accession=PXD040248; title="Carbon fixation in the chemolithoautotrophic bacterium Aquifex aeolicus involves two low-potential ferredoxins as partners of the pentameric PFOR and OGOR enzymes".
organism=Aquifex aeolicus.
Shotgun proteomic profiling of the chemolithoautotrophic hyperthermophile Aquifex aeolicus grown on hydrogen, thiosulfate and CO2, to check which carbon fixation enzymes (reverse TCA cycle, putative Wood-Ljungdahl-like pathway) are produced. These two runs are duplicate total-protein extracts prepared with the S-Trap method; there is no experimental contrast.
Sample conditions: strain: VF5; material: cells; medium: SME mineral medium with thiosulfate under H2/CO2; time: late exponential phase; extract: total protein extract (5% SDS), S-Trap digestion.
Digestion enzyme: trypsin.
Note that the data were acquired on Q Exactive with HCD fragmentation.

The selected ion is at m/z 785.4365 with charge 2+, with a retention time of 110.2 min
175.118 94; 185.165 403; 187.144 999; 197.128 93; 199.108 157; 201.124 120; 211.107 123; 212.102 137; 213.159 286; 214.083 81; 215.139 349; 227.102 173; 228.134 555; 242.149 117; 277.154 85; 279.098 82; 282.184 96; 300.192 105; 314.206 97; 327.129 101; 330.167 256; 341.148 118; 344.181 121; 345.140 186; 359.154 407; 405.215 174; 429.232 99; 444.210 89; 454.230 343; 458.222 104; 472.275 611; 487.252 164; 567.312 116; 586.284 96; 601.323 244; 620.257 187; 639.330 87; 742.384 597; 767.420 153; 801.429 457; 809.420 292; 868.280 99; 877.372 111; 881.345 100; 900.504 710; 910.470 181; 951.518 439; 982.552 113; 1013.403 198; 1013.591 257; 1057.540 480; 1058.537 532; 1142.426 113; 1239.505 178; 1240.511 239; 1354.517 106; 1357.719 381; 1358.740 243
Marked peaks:
472.275 y4
601.323 y5 +E
801.429 y7 +TV
900.504 y8 +V
1013.591 y9 +I
1357.719 y12 +SEQ
213.159 b2 +VL
300.192 b3 +S
429.232 b4 +E
282.184 b3-18
185.165 a2
314.206 IVT internal
327.129 SEQ-18 internal
330.167 LSE internal
345.140 SEQ internal
458.222 LSEQ internal
Best hit: VLSEQIVTVEPLDK (secure, 99%)
Calculated mass: 1568.8661 Da | Share of listed intensity explained: 32% | Bonds covered: 8 of 13 | Protein: succinate dehydrogenase (frdB1, O66828) | Protein positions: 84-97 | Species: Aquifex aeolicus | Stretches of unproven order: V1-L2, T8-V9, P11-K14